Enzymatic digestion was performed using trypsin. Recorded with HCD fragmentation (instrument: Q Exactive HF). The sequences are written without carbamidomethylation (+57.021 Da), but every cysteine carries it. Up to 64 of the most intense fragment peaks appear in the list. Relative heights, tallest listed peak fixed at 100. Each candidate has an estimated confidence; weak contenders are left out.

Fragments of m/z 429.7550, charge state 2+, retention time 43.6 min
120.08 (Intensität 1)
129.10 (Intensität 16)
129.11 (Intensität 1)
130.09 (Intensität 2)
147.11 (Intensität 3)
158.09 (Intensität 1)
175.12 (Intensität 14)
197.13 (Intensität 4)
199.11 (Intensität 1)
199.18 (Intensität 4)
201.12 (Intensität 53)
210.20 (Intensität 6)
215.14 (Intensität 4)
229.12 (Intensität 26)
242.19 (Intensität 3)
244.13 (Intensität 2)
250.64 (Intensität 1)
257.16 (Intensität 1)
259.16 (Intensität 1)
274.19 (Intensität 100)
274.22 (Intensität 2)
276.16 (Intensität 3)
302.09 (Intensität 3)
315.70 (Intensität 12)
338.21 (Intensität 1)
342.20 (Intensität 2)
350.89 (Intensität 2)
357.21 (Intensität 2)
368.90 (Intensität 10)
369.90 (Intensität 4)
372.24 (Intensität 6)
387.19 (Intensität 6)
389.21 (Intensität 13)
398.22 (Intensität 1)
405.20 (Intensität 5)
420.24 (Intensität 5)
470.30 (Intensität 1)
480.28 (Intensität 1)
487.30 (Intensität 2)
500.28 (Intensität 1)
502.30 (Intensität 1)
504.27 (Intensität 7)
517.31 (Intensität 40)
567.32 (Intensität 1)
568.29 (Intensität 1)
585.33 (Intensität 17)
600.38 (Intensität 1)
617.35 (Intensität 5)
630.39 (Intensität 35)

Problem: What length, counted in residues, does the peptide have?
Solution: A total of 7 residues.

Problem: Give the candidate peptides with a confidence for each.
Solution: DLIKDVR [0.99]

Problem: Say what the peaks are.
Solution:
129.11 immonium R
158.09 y_1-NH3
175.12 y_1
201.12 a_2
229.12 b_2
242.19 internal IK
244.13 internal KD
250.64 y_4-NH3++
257.16 y_2-NH3
259.16 y_4++
274.19 y_2
315.70 y_5++
342.20 b_3
357.21 internal IKD
372.24 y_6++
389.21 y_3
470.30 b_4
500.28 y_4-NH3
517.31 y_4
567.32 b_5-H2O
568.29 b_5-NH3
585.33 b_5
630.39 y_5

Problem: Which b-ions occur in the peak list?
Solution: b2, b3, b4 and b5.

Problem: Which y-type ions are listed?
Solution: y1, y2, y3, y4, y5 and y6.

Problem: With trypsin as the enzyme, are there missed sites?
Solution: It contains 1, located after K4.

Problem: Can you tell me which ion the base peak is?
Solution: That peak, m/z 274.19, is y_2: the last 2 residues (VR), charge 1+.